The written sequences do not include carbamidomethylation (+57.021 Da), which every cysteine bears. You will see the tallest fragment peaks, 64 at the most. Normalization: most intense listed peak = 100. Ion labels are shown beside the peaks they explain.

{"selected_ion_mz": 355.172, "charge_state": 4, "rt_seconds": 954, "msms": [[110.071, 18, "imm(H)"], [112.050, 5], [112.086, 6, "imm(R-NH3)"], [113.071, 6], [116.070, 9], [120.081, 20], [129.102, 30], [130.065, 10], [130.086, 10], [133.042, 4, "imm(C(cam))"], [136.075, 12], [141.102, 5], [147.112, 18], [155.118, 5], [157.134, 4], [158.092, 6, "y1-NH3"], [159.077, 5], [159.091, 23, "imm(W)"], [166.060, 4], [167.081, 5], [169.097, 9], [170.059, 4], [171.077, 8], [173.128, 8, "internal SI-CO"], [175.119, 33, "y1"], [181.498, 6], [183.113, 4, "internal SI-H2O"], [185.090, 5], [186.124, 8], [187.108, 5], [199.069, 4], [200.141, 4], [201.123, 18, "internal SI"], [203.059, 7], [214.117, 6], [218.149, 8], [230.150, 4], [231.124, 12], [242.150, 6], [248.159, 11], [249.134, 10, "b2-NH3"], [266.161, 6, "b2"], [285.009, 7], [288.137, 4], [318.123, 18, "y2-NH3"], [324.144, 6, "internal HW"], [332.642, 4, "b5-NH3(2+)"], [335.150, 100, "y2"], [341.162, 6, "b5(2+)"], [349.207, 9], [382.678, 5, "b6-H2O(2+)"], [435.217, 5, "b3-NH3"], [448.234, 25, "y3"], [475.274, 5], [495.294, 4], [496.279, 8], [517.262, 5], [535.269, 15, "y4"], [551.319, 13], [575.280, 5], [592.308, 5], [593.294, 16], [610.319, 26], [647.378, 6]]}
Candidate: KHWNDTTSICR (99%)
Modifications: only the fixed ones
Formula: C59H92N20O19S
Cleavages seen: 6 of 10
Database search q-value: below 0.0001
From protein: Transmembrane protein (TGME49_215980, A0A125YHJ4)
Location: 175-185
Stretches of unproven order: K1-H2, W3-D5

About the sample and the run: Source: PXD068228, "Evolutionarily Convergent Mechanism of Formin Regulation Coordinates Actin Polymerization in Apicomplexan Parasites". Species: Toxoplasma gondii ME49. Sample details: strain: ME49; extract: in-gel tryptic digest. Protein cleavage by trypsin. Spectra from Orbitrap Eclipse.